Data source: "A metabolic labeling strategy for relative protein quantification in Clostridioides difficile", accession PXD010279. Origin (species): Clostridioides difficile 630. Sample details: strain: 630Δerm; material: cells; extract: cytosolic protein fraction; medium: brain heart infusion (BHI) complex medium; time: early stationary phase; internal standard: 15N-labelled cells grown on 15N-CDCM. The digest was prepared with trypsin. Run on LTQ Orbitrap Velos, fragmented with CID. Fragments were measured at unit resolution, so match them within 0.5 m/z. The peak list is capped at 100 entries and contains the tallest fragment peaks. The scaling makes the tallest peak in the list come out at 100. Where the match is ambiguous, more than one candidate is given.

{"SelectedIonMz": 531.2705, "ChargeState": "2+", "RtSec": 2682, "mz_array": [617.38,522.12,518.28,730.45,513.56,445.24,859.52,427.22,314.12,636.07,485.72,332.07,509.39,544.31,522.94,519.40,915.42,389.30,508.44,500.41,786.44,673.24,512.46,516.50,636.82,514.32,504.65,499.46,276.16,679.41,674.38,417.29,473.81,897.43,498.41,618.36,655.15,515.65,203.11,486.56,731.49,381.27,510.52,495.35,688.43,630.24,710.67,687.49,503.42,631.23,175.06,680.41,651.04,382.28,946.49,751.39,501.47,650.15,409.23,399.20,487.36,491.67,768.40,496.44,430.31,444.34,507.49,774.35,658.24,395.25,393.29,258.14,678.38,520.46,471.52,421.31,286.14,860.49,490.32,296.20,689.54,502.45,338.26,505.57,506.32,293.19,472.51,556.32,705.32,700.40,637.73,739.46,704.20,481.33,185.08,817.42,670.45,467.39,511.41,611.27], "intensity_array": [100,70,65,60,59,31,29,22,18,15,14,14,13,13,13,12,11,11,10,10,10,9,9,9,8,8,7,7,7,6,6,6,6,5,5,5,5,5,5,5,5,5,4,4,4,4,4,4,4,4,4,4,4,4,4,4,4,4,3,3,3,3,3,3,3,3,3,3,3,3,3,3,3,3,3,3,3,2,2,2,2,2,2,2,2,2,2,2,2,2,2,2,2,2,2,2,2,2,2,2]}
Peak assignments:
276.16  y2 +EK
389.30  y3 +I
518.28  y4 +E
617.38  y5 +V
730.45  y6 +L
859.52  y7 +E
946.49  y8 +S
203.11  b2 +N[Deamidated]S
332.07  b3 +E
445.24  b4 +L
544.31  b5 +V
673.24  b6 +E
786.44  b7 +I
915.42  b8 +E
258.14  y2-H2O
185.08  b2-H2O
314.12  b3-H2O
427.22  b4-H2O
768.40  b7-H2O
897.43  b8-H2O
175.06  a2
522.12  precursor-H2O(2+)
519.40  y4 13C
618.36  y5 13C
731.49  y6 13C
860.49  y7 13C
Sequence: N[Deamidated]SELVEIEK
Match confidence: confident, 99%
Alternatives: none
Calculated monoisotopic mass: 1060.5288 Da; Error: -2.2 ppm; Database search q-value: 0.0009; Protein match: Elongation factor G (EF-G) (fusA1, Q18CA6); Protein positions: 310-318; Species: Clostridioides difficile; Neutral mass: 1060.526 Da; Residues the ladder does not order: none